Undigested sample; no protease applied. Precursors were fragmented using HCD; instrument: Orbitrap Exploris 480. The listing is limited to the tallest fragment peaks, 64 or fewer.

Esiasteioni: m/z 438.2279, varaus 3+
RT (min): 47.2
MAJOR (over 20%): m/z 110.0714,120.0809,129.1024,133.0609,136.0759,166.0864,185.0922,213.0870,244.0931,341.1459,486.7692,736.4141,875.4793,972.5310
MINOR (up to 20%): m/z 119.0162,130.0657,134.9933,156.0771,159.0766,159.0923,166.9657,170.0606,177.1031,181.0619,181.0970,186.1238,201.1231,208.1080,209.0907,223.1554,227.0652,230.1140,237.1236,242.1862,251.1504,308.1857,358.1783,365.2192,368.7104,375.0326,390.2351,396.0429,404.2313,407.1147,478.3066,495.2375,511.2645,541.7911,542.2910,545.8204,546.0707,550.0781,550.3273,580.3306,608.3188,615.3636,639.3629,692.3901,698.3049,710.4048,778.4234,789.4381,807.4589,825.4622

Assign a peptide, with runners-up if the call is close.
PDQPPYHLKAF
Conf.: 0.99
Runners-up: -

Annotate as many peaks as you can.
{"immonium F": 120.08, "immonium H": 110.07, "y8^2": 486.77, "y8": 972.53, "y1": 166.09, "immonium Y": 136.08, "b2": 213.09, "int. DQ": 244.09, "int. PPYHLK": 736.41, "a2": 185.09, "b3": 341.15, "y7": 875.48, "y5": 615.36, "y9-NH3^2": 542.29, "y2": 237.12, "y3": 365.22, "int. PPYHL": 608.32, "int. HL": 251.15, "int. PPYH": 495.24, "int. LK": 242.19, "y4": 478.31, "int. PYHL": 511.26, "int. PYHLK": 639.36, "y5^2": 308.19, "int. PPY": 358.18, "int. HL-CO": 223.16, "y6": 778.42}

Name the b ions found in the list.
b2 and b3.

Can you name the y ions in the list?
y1, y2, y3, y4, y5, y6, y7 and y8.

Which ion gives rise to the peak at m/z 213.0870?
That peak, m/z 213.0870, is b2: the first 2 residues (PD), charge 1+.

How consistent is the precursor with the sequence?
m/z (calc) = 438.2277; error = +0.5 ppm.